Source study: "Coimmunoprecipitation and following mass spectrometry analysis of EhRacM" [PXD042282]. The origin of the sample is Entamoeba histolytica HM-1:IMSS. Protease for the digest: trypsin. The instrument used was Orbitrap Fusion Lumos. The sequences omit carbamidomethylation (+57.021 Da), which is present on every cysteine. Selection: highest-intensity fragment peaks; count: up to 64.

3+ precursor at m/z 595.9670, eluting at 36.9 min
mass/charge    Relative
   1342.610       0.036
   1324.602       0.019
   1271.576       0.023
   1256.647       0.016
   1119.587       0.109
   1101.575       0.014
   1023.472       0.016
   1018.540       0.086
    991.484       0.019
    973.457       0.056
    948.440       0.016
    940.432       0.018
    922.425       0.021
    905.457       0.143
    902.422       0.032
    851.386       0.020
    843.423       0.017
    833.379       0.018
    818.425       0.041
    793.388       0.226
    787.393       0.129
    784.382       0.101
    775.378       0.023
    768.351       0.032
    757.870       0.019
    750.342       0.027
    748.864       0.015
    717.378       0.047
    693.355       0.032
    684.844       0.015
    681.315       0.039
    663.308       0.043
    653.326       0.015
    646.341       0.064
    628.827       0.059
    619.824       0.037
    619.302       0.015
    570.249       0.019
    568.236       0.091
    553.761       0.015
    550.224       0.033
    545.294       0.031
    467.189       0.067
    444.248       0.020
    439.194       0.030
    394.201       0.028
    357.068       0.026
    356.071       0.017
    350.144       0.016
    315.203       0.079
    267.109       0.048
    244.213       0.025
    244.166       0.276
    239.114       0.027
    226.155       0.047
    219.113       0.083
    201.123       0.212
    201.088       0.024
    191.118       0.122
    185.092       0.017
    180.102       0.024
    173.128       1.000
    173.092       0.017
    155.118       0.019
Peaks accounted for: 244.166 (y2+); 315.203 (y3+); 444.248 (y4+); 545.294 (y5+); 646.341 (y6+); 717.378 (y7+); 818.425 (y8+); 905.457 (y9+); 1018.540 (y10+); 1119.587 (y11+); 1256.647 (y12+); 628.827 (y12++); 693.355 (y13++); 757.870 (y14++); 793.388 (y15++); 201.123 (b2+); 768.351 (b7+); 226.155 (y2-H2O+); 1101.575 (y11-H2O+); 619.824 (y12-H2O++); 748.864 (y14-H2O++); 784.382 (y15-H2O++); 750.342 (b7-H2O+); 173.128 (a2+); 173.092 (internal TA); 201.088 (internal AE); 239.114 (internal HT); 267.109 (internal EH); 467.189 (internal AEEH)
Best hit: TVAEEHTISTATTEAPK
ID confidence: almost certain, 99%
Modifications: none; Elemental formula: C75H124N20O30; Theoretical neutral mass: 1784.8792 Da; Matched intensity: 72%; Cleavages seen: 14 of 16; From protein: LIM zinc finger domain containing protein (EHI_004170, C4LYP1); Taxon: Entamoeba histolytica; Stretches of unproven order: T1-V2, P16-K17
Probable second peptide in the scan: AFADPANATDAK [z=2] - 219.113 (b2+); 619.302 (y6+); 787.393 (y8+); 902.422 (y9+); 973.457 (y10+)